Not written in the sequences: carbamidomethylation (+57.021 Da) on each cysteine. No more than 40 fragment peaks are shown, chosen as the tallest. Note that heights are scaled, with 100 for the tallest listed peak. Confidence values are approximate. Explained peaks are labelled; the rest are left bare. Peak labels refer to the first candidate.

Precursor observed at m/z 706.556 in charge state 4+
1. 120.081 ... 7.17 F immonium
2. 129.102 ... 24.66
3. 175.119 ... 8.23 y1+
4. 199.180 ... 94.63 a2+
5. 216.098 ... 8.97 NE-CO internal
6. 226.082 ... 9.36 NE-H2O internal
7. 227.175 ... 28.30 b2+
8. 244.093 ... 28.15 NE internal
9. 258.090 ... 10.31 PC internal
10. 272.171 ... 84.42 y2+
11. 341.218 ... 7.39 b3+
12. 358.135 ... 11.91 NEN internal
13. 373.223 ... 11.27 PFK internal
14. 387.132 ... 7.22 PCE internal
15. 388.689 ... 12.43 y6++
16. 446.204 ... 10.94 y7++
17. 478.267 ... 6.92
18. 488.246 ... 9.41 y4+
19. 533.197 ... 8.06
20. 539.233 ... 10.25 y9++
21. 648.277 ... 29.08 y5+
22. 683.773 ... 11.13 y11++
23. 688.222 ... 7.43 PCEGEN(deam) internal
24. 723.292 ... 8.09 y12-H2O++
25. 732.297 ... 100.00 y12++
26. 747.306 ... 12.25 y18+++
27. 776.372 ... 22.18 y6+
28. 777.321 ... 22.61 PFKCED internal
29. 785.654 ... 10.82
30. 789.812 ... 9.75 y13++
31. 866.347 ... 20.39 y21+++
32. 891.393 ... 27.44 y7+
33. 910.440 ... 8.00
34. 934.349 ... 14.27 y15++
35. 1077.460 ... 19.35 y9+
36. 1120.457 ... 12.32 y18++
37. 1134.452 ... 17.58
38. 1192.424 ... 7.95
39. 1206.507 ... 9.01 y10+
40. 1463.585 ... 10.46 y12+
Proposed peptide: LLNENPFKCEDPCEGEN(deam)KCSEPR
Match confidence: 99%
Taxon: Homo sapiens
Neutral mass: 2822.195 Da
Residues the ladder does not order: E4-N5, P6-K8, C9-E10, G15-E16, S20-E21

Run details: Sample from Homo sapiens. Recorded for this sample: material: ejaculated spermatozoa. Proteins were subjected to digestion with trypsin. Dissociation method: HCD.